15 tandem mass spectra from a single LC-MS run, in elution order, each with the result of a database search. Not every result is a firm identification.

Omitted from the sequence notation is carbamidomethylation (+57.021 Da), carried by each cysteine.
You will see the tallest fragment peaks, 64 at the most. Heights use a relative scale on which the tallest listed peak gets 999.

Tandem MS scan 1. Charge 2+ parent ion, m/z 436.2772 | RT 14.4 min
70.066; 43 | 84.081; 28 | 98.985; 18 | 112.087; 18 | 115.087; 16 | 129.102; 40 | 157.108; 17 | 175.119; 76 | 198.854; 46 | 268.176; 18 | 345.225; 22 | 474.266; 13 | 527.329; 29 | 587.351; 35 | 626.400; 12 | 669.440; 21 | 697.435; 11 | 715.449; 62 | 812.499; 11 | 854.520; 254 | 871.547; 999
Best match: RKEIGIR - fairly confident, 90%
Share of listed intensity explained: 75%
Source protein: Permease (TPE_0415, S6A2R8)
Location: 315-321
Observed mass: 870.540 Da
Assignments: 84.081: Imm-K-NH3 | 112.087: Imm-R-NH3 | 157.108: y1-H2O | 175.119: y1 | 268.176: b2-NH3 | 345.225: y3 | 527.329: b4 | 587.351: y5 | 669.440: a6 | 697.435: b6 | 715.449: y6 | 871.547: parent

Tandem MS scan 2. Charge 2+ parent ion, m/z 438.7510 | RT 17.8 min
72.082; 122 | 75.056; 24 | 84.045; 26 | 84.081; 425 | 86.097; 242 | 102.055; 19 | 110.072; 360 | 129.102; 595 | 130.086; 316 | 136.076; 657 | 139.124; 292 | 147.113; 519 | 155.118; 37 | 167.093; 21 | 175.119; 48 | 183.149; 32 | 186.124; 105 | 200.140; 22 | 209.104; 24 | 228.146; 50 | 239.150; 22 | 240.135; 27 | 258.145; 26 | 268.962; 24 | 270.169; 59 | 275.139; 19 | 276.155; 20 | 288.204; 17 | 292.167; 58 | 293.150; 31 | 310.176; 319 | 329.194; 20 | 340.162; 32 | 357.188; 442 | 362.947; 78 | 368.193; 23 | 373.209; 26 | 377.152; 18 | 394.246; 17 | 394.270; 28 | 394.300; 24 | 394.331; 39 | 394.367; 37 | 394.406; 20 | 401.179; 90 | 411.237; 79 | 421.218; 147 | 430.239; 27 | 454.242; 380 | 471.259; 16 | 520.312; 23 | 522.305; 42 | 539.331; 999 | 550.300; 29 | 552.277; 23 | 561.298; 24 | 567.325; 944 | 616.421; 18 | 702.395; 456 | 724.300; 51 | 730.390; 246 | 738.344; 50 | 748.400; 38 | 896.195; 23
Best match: RAEPIYK - confident, 99%
Share of listed intensity explained: 76%
Observed mass: 875.487 Da
Assignments: 84.045: Imm-E-H2O | 84.081: Imm-K-NH3 | 86.097: Imm-L/I | 102.055: Imm-E | 129.102: y1-H2O | 130.086: y1-NH3 | 136.076: Imm-Y | 147.113: y1 | 228.146: b2 | 292.167: y2-H2O | 293.150: y2-NH3 | 310.176: y2 | 329.194: a3 | 340.162: b3-NH3 | 357.188: b3 | 430.239: parent-NH3^2 | 454.242: b4 | 520.312: y4 | 539.331: a5 | 550.300: b5-NH3 | 567.325: b5 | 702.395: a6 | 730.390: b6

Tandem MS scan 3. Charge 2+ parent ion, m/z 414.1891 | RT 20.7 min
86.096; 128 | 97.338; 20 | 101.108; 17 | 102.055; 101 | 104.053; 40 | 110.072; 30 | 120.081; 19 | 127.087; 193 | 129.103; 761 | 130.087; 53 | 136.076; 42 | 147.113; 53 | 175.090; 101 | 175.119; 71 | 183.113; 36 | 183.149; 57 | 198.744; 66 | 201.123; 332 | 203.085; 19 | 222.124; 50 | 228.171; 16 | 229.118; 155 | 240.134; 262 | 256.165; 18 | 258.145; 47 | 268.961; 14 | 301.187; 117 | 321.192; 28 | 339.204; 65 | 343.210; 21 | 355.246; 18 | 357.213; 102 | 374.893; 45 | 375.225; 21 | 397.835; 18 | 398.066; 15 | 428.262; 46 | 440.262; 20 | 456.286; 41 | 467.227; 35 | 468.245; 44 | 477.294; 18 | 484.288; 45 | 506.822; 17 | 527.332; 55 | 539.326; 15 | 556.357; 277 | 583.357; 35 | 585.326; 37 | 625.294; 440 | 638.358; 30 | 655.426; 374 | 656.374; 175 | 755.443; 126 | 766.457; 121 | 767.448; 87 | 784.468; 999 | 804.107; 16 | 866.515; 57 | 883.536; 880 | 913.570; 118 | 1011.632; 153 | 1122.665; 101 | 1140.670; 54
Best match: AMGTYER - fairly confident, 90%
Share of listed intensity explained: 11%
Observed mass: 826.364 Da
Assignments: 102.055: Imm-E | 104.053: Imm-M | 136.076: Imm-Y | 175.090: a2 | 175.119: y1 | 203.085: b2 | 467.227: y3 | 625.294: y5
Apparently also in the isolation window: VEKVEVVRPGK [z=3] - 147.113: y1 | 229.118: b2 | 301.187: y3 | 357.213: b3 | 556.357: y5 | 585.326: b5 | 655.426: y6 | 784.468: y7 | 883.536: y8 | 1011.632: y9 | 1140.670: y10

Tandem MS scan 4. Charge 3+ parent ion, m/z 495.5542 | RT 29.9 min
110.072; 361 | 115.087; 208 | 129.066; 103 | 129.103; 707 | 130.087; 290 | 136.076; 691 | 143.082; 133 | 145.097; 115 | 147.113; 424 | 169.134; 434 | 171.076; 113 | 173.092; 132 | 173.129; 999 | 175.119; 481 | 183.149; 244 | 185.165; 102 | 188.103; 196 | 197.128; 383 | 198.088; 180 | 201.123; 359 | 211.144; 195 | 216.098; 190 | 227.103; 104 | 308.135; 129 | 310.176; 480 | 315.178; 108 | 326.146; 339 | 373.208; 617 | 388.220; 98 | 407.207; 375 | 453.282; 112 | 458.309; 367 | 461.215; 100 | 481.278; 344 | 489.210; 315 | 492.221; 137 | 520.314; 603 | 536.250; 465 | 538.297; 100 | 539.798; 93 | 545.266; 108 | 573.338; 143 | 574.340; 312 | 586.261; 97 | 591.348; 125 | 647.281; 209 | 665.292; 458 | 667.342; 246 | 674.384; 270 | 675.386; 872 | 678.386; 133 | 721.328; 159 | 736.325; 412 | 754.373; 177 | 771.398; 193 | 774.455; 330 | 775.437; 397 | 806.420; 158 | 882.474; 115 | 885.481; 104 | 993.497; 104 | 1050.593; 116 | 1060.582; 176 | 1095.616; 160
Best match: TSHYPYAEETMR - confident, 99%
Share of listed intensity explained: 26%
Source protein: Beta-glucuronidase (uidA, A0AAE6IRN6)
Location: 341-352
Observed mass: 1483.641 Da
Assignments: 110.072: Imm-H | 136.076: Imm-Y | 171.076: b2-H2O | 175.119: y1 | 308.135: b3-H2O | 326.146: b3 | 407.207: y3 | 461.215: a4 | 489.210: b4 | 536.250: y4 | 586.261: b5 | 647.281: y5-H2O | 665.292: y5 | 736.325: y6

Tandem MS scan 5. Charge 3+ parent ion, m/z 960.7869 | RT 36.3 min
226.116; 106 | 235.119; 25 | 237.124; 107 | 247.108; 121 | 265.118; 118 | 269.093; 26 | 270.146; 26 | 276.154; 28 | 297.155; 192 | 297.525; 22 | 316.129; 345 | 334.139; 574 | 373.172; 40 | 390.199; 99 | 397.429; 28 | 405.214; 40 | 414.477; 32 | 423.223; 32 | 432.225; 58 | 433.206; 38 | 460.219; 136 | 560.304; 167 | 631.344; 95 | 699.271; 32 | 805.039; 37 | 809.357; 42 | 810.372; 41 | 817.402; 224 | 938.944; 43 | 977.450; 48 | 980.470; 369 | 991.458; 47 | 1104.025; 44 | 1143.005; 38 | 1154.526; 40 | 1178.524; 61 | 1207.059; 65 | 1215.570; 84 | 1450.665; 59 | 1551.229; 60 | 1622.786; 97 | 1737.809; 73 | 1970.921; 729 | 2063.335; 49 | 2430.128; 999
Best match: YTSVPQAYPHDKENNGVYGEAGINEK - fairly confident, 90%
Share of listed intensity explained: 74%
Source protein: Dipeptidase (FUT82_00965, A0A0B7H1H7)
Location: 76-101
Observed mass: 2879.339 Da
Assignments: 235.119: PH internal | 237.124: a2 | 247.108: b2-H2O | 265.118: b2 | 276.154: y2 | 297.155: PQA internal | 334.139: b3-H2O | 373.172: y3-NH3 | 390.199: y3 | 433.206: b4-H2O | 460.219: PQAY internal | 560.304: y5 | 631.344: y6 | 817.402: y8 | 977.450: y18-NH3^2 | 980.470: y9 | 1207.059: y22-NH3^2 | 1215.570: y22^2 | 1970.921: y18 | 2430.128: y22

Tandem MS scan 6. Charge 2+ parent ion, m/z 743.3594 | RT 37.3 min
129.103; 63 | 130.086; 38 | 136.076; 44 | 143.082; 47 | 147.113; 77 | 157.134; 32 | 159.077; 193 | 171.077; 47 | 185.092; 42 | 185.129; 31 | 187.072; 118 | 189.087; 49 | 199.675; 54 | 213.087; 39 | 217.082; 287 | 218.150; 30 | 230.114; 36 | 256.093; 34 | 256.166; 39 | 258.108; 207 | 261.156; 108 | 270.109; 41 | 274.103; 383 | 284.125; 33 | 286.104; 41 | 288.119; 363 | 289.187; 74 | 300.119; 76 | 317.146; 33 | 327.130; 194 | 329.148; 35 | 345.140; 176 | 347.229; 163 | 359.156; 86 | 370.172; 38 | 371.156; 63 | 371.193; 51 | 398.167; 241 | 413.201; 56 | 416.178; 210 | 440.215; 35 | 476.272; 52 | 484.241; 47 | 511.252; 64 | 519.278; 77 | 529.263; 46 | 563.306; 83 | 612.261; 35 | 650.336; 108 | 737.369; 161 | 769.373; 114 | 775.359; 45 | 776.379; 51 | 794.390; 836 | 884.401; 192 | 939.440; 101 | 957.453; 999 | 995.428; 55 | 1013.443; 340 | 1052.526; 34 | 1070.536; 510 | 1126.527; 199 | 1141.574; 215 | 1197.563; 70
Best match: SADAALYGSSSESLK - confident, 99%
Share of listed intensity explained: 71%
Source protein: ABC transporter, substrate-binding protein, family 3 (FUT82_03680, A0A0B7GX12)
Location: 133-147
Observed mass: 1484.704 Da
Assignments: 129.103: y1-H2O | 130.086: y1-NH3 | 136.076: Imm-Y | 143.082: AA internal | 147.113: y1 | 157.134: AL-CO internal | 159.077: b2 | 185.129: AL internal | 187.072: AD internal | 189.087: SE-CO internal | 217.082: SE internal | 256.093: b3-H2O | 256.166: AAL internal | 258.108: ADA internal | 274.103: b3 | 317.146: a4 | 327.130: b4-H2O | 329.148: ADAA internal | 345.140: b4 | 347.229: y3 | 371.193: DAAL internal | 398.167: b5-H2O | 416.178: b5 | 476.272: y4 | 511.252: b6-H2O | 529.263: b6 | 563.306: y5 | 650.336: y6 | 737.369: y7 | 776.379: y8-H2O | 794.390: y8 | 939.440: y9-H2O | 957.453: y9 | 1052.526: y10-H2O | 1070.536: y10 | 1141.574: y11

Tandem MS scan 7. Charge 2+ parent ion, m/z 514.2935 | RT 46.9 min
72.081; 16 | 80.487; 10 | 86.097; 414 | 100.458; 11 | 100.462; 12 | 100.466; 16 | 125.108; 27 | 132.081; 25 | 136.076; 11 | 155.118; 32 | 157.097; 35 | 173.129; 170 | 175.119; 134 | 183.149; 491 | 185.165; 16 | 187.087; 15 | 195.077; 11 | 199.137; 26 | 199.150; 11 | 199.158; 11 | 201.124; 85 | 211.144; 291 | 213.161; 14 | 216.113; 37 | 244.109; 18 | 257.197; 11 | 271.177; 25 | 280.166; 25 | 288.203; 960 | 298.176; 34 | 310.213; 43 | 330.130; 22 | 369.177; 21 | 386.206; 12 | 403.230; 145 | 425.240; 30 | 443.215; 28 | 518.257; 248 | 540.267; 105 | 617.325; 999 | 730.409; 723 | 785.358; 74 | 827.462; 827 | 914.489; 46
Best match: LSPLVDDIR - confident, 99%
Share of listed intensity explained: 93%
Source protein: glycerophosphodiester phosphodiesterase (glpQ, A0AAE6IW36)
Location: 292-300
Observed mass: 1026.572 Da
Assignments: 72.081: Imm-V | 86.097: Imm-L/I | 173.129: a2 | 175.119: y1 | 183.149: PL-CO internal | 185.165: LV-CO internal | 201.124: b2 | 211.144: PL internal | 213.161: LV internal | 271.177: y2-NH3 | 280.166: b3-H2O | 288.203: y2 | 298.176: b3 | 310.213: PLV internal | 330.130: VDD internal | 386.206: y3-NH3 | 403.230: y3 | 425.240: PLVD internal | 443.215: LVDD internal | 518.257: y4 | 540.267: PLVDD internal | 617.325: y5 | 730.409: y6 | 827.462: y7 | 914.489: y8

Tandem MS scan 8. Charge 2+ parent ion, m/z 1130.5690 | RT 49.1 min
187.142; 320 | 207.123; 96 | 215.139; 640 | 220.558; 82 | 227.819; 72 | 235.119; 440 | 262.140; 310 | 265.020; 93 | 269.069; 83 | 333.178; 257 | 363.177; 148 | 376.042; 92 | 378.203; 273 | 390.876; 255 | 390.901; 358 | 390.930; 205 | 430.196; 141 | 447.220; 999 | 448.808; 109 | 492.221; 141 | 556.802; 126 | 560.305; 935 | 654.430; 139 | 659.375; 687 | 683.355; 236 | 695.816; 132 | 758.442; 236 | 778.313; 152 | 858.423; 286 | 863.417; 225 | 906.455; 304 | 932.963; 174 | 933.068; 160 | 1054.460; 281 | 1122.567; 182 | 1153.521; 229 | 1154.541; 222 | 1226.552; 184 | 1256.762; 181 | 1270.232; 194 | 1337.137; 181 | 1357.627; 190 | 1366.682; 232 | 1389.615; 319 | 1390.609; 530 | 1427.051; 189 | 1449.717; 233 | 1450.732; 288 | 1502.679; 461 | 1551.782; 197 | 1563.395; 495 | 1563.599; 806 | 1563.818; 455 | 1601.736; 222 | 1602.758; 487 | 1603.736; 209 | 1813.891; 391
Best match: TIYAPHQENGDYIVVINADK - confident, 99%
Share of listed intensity explained: 55%
Source protein: Large ribosomal subunit protein uL13 (rplM, A0A0B7GQB7)
Location: 42-61
Observed mass: 2259.123 Da
Assignments: 187.142: a2 | 207.123: PH-CO internal | 215.139: b2 | 235.119: PH internal | 262.140: y2 | 333.178: y3 | 363.177: PHQ internal | 378.203: b3 | 430.196: y4-NH3 | 447.220: y4 | 492.221: PHQE internal | 560.305: y5 | 659.375: y6 | 683.355: b6 | 758.442: y7 | 906.455: y16^2 | 932.963: y17-H2O^2 | 1226.552: b11 | 1389.615: b12 | 1390.609: b12 isotope | 1449.717: y13 | 1450.732: y13 isotope | 1502.679: b13 | 1601.736: b14 | 1813.891: b16

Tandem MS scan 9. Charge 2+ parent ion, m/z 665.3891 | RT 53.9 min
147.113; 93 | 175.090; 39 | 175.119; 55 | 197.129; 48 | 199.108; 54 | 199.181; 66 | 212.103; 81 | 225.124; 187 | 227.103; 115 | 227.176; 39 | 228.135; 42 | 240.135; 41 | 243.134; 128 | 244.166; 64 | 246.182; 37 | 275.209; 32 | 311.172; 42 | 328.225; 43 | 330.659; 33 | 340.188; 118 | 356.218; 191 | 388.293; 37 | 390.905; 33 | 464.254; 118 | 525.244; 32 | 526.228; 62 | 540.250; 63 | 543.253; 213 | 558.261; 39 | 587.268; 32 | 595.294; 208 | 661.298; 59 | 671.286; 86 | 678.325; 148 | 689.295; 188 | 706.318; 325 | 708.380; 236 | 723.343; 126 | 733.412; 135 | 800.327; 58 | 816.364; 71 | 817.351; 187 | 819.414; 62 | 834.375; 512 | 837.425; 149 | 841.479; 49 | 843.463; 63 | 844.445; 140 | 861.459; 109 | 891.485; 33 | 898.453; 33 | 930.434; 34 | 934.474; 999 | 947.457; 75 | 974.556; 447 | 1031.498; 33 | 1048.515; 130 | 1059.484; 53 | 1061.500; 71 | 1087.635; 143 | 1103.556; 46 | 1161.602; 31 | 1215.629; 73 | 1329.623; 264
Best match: (+42.01)-SIILQTEDLKK - fairly confident, 90%
Share of listed intensity explained: 22%
Source protein: ABC transporter ATP-binding protein (FUT82_10525, A0A0B7GYV7)
Location: 2-12
Observed mass: 1328.764 Da
Assignments: 147.113: y1 | 225.124: b2-H2O | 243.134: b2 | 275.209: y2 | 328.225: a3 | 356.218: b3 | 388.293: y3 | 733.412: y6 | 843.463: y7-H2O | 844.445: y7-NH3 | 974.556: y8 | 1087.635: y9
Apparently also in the isolation window: KQDNGYQINPEIMSMVK [z=3] - 246.182: y2 | 464.254: y4 | 543.253: b5 | 595.294: y5 | 706.318: b6 | 708.380: y6 | 834.375: b7 | 837.425: y7 | 934.474: y8 | 947.457: b8 | 1048.515: y9 | 1061.500: b9 | 1161.602: y10

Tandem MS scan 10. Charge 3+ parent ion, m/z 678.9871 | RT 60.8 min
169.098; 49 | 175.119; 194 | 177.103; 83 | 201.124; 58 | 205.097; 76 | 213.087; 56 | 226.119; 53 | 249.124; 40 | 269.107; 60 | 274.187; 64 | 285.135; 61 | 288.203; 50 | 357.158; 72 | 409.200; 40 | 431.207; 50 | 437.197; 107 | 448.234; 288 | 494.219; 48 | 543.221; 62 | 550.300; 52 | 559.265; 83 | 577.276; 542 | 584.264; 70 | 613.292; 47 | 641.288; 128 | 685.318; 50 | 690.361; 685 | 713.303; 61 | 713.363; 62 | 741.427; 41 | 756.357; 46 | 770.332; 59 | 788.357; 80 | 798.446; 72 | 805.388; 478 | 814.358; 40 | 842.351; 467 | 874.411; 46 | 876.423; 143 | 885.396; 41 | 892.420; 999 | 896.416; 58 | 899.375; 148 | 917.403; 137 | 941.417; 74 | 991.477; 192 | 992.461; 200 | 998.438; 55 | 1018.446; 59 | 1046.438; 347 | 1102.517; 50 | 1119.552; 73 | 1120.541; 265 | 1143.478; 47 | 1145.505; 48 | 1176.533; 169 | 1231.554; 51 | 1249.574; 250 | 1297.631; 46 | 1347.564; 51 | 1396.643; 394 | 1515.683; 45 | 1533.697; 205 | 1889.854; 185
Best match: FPDVDNEVKDYYFEVR - fairly confident, 90%
Share of listed intensity explained: 9%
Source protein: Ribose/galactose/methyl galactoside import ATP-binding protein (mglA, A0A0B7GQP1)
Location: 246-261
Observed mass: 2033.939 Da
Assignments: 175.119: y1 | 274.187: y2 | 550.300: y4 | 713.363: y5 | 876.423: y6 | 899.375: b8-NH3 | 1102.517: y8-NH3 | 1119.552: y8

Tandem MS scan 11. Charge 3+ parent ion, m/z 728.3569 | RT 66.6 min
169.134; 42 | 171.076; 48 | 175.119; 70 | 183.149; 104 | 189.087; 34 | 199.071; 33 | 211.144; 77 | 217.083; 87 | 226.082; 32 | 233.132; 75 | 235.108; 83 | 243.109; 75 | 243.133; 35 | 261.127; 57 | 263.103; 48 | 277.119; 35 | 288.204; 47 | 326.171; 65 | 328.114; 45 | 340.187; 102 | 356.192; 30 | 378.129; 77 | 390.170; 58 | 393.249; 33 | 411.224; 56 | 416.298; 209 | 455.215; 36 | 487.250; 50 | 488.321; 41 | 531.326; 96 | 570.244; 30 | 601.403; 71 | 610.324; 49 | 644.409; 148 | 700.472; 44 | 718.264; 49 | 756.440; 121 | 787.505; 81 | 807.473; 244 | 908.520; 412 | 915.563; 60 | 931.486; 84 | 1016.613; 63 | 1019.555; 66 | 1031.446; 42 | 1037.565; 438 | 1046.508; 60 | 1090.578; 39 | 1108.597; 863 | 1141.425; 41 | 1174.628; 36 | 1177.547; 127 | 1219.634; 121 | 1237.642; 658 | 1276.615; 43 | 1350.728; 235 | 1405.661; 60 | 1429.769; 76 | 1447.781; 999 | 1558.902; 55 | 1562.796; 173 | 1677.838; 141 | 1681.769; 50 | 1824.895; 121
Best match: AATDFDDPLEAETYLDKLR - confident, 99%
Share of listed intensity explained: 78%
Source protein: DUF2764 family protein (FUT82_04640, A0A0B7GUT4)
Location: 108-126
Observed mass: 2182.049 Da
Assignments: 175.119: y1 | 183.149: PL-CO internal | 189.087: TD-CO internal | 199.071: TD-H2O internal | 211.144: PL internal | 217.083: TD internal | 235.108: DF-CO internal | 243.133: LE internal | 263.103: DF internal | 288.204: y2 | 326.171: DPL internal | 328.114: DDP internal | 340.187: PLE internal | 378.129: DFD internal | 411.224: PLEA internal | 416.298: y3 | 455.215: DPLE internal | 531.326: y4 | 610.324: y10-H2O^2 | 644.409: y5 | 718.264: b7-H2O | 807.473: y6 | 908.520: y7 | 1019.555: y8-H2O | 1037.565: y8 | 1108.597: y9 | 1219.634: y10-H2O | 1237.642: y10 | 1350.728: y11 | 1429.769: y12-H2O | 1447.781: y12 | 1562.796: y13 | 1677.838: y14 | 1824.895: y15

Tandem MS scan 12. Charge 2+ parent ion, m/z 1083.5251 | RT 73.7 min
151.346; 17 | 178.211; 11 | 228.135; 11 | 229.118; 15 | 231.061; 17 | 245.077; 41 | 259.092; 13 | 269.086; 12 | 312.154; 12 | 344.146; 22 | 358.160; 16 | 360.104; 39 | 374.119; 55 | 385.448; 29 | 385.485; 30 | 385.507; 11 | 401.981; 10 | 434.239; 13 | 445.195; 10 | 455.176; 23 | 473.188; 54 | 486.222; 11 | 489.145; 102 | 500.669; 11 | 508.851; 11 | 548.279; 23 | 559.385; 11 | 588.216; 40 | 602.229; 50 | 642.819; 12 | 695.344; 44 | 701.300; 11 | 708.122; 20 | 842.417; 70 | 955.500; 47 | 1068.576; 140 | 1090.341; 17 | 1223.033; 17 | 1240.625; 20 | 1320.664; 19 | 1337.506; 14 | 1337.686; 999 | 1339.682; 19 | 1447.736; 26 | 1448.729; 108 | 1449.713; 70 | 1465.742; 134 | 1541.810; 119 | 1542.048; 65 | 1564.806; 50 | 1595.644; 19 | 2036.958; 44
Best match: IDDEEVQPGDLLFFNTTGR - confident, 99%
Share of listed intensity explained: 78%
Source protein: NlpC/P60 family protein (FUT82_05435, A0A0B7GUJ5)
Location: 95-113
Observed mass: 2165.036 Da
Assignments: 228.135: VQ internal | 229.118: b2 | 231.061: DD internal | 245.077: DE internal | 259.092: EE internal | 344.146: b3 | 358.160: EEV internal | 360.104: DDE internal | 374.119: DEE internal | 434.239: y4 | 445.195: a4 | 455.176: b4-H2O | 473.188: b4 | 486.222: EEVQ internal | 489.145: DDEE internal | 548.279: y5 | 602.229: b5 | 695.344: y6 | 701.300: b6 | 842.417: y7 | 955.500: y8 | 1068.576: y9 | 1240.625: y11 | 1320.664: y12-NH3 | 1337.686: y12 | 1447.736: y13-H2O | 1448.729: y13-NH3 | 1465.742: y13 | 1564.806: y14

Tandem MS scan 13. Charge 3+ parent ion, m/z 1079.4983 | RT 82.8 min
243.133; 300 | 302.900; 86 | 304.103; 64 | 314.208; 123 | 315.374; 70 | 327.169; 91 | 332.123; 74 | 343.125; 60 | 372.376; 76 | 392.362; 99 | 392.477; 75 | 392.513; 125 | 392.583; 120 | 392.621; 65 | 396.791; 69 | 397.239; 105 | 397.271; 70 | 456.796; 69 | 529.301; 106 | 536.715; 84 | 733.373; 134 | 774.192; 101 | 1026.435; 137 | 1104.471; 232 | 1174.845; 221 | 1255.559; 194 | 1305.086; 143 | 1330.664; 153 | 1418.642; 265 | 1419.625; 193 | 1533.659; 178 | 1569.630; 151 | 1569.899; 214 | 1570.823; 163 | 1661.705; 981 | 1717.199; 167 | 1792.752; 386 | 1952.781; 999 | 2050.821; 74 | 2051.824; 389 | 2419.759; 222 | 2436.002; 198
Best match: SIIESGSILEGVVCMGADYYETEAEKEEK - fairly confident, 90%
Share of listed intensity explained: 55%
Observed mass: 3235.473 Da
Assignments: 243.133: IE internal | 314.208: b3 | 733.373: y6 | 1026.435: y17^2 | 1104.471: y19^2 | 1255.559: y10 | 1418.642: y11 | 1533.659: y12 | 1661.705: y14 | 1792.752: y15 | 1952.781: y16 | 2051.824: y17

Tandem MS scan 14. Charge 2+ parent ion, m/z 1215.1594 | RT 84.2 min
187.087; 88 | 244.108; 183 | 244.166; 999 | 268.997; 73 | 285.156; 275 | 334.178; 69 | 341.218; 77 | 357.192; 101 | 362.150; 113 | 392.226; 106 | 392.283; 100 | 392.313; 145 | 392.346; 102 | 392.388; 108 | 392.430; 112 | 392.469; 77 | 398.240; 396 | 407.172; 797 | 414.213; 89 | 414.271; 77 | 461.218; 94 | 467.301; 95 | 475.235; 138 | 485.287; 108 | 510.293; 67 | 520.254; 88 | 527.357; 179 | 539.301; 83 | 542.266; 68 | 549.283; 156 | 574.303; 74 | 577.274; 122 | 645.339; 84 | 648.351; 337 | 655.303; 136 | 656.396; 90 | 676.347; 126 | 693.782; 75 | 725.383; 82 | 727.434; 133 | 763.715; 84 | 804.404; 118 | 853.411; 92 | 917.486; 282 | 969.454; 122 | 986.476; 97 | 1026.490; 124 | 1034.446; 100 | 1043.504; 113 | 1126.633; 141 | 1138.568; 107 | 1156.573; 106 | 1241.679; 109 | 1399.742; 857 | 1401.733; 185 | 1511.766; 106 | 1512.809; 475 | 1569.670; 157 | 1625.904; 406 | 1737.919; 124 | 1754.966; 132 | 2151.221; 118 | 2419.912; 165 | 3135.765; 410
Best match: YGWLGVQLIGTDANTIAELGIPK - confident, 99%
Share of listed intensity explained: 59%
Source protein: Do family serine endopeptidase (FUT82_02860, A0A0B7GXS8)
Location: 301-323
Observed mass: 2428.304 Da
Assignments: 244.108: GW internal | 244.166: y2 | 285.156: GVQ internal | 341.218: VQL internal | 357.192: GWL internal | 398.240: LGVQ internal | 407.172: b3 | 414.213: GWLG internal | 414.271: y4 | 520.254: b4 | 527.357: y5 | 549.283: a5 | 577.274: b5 | 648.351: a6 | 656.396: y6 | 676.347: b6 | 727.434: y7 | 804.404: b7 | 917.486: b8 | 1126.633: y11 | 1241.679: y12 | 1399.742: y14 | 1512.809: y15 | 1625.904: y16

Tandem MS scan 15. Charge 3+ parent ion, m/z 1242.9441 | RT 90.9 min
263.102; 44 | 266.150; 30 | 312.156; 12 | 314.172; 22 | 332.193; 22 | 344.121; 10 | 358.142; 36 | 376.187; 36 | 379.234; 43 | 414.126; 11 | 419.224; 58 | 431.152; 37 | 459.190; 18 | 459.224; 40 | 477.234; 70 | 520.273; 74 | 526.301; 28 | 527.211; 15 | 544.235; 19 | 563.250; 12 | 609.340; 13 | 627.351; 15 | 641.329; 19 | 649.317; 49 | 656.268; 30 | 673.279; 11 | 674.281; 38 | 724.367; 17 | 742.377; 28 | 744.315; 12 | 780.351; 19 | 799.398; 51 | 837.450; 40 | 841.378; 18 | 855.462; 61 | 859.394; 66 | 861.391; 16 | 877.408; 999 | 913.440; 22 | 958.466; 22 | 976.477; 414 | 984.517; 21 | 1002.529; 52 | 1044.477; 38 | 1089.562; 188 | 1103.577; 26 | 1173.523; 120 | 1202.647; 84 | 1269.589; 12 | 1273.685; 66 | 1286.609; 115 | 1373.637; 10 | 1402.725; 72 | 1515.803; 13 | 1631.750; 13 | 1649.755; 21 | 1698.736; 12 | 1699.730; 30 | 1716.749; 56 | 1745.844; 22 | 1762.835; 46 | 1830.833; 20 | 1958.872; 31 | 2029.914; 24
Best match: FDLTPPALFSGDNMQISNNNIEALIVPM(+15.99)ETPHGK - tentative, 45%; FDLTPPALFSGDNM(+15.99)QISNNNIEALIVPMETPHGK - doubtful, 15%
The fragments leave the site open.
Observed mass: 3725.810 Da
Assignments (top candidate): 263.102: b2 | 376.187: b3 | 459.224: b4-H2O | 477.234: b4 | 724.367: b7-H2O | 742.377: b7 | 837.450: b8-H2O | 855.462: b8 | 984.517: b9-H2O | 1002.529: b9 | 1089.562: b10

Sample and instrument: enzyme=trypsin. Instrument | Q Exactive.